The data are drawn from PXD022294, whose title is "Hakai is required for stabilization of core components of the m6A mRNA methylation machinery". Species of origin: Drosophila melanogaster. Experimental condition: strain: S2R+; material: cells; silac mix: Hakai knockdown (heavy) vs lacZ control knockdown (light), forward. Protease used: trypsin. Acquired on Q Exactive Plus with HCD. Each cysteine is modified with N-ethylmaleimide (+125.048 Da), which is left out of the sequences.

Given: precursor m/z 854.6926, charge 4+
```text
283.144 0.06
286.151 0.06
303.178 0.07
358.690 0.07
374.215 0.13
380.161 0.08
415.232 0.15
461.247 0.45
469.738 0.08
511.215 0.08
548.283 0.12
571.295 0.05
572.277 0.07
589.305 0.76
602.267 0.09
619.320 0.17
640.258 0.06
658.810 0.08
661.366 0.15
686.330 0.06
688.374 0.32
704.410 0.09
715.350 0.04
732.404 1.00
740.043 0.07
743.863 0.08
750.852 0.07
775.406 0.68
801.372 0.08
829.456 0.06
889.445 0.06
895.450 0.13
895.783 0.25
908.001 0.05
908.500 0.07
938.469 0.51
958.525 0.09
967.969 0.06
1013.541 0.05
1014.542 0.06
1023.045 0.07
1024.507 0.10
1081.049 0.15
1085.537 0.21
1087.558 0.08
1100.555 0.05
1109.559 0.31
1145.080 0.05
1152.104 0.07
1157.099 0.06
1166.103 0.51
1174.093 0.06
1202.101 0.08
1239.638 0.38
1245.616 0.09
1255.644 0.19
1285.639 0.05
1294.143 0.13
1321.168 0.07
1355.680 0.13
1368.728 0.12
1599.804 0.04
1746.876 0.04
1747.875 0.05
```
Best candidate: LPEHALAPPSGGDEETPVHIIGLFYSVQSAQR
P(correct): 99%
Mods: none | Error: +6.0 ppm | Bonds covered: 23 of 31 | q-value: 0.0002
Peak labels:
y2-NH3	286.151
y2	303.178
y3	374.215
b8++	415.232
y4	461.247
y8++	469.738
internal-PPSGGD	511.215
b5	548.283
y5-H2O	571.295
y5-NH3	572.277
y5	589.305
y11-H2O++	619.320
b6	661.366
b14++	686.330
y6	688.374
a7	704.410
b7	732.404
b22+++	740.043
b15++	750.852
y7	775.406
b16++	801.372
b8	829.456
y25+++	895.450
y25+++ isotope	895.783
y16++	908.001
b9-H2O	908.500
y8	938.469
y17++	958.525
b19++	967.969
b10	1013.541
b10 isotope	1014.542
y18++	1023.045
b20++	1024.507
b21++	1081.049
y9	1085.537
y19++	1087.558
b22-H2O++	1100.555
b22++	1109.559
y20++	1145.080
b23-H2O++	1157.099
b23++	1166.103
y22++	1202.101
b24++	1239.638
y23++	1245.616
y11	1255.644
y24-NH3++	1285.639
y24++	1294.143
b25++	1321.168
b26-H2O++	1355.680
y12	1368.728